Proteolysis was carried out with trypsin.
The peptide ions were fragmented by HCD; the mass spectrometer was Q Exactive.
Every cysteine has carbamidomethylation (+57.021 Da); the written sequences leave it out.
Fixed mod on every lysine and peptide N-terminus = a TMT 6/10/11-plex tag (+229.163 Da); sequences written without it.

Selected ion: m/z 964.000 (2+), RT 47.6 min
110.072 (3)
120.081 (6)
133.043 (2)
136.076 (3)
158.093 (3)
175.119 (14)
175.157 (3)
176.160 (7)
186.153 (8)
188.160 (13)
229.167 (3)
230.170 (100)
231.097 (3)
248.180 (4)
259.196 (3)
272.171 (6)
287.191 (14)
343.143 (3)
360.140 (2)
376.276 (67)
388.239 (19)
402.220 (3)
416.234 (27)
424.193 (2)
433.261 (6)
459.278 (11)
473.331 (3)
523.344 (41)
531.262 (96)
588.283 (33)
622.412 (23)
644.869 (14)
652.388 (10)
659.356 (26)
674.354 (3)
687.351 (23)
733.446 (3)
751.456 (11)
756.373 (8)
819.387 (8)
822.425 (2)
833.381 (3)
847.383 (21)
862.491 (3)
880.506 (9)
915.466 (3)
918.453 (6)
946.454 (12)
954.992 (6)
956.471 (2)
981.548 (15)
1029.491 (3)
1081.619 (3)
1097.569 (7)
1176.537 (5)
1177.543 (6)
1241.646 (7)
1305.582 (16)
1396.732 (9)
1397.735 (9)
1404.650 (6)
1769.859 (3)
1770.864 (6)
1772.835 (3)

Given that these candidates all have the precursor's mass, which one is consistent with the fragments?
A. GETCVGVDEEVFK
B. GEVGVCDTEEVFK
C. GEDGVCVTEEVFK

The peptide is GEDGVCVTEEVFK (C).

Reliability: almost certain
Fragment ions: {"120.081": "F immonium", "133.043": "C(cam) immonium", "230.170": "tag ion", "231.097": "int. TE", "259.196": "a(1)", "287.191": "b(1)", "360.140": "int. TEE", "376.276": "y(1)", "388.239": "a(2)", "416.234": "b(2)", "523.344": "y(2)", "531.262": "b(3)", "588.283": "b(4)", "622.412": "y(3)", "659.356": "a(5)", "687.351": "b(5)", "733.446": "y(4)-H2O", "751.456": "y(4)", "819.387": "a(6)", "847.383": "b(6)", "862.491": "y(5)-H2O", "918.453": "a(7)", "946.454": "b(7)", "954.992": "p-H2O²⁺", "981.548": "y(6)", "1029.491": "b(8)-H2O", "1176.537": "b(9)", "1177.543": "b(9) isotope", "1305.582": "b(10)", "1396.732": "y(10)", "1397.735": "y(10) isotope", "1404.650": "b(11)"}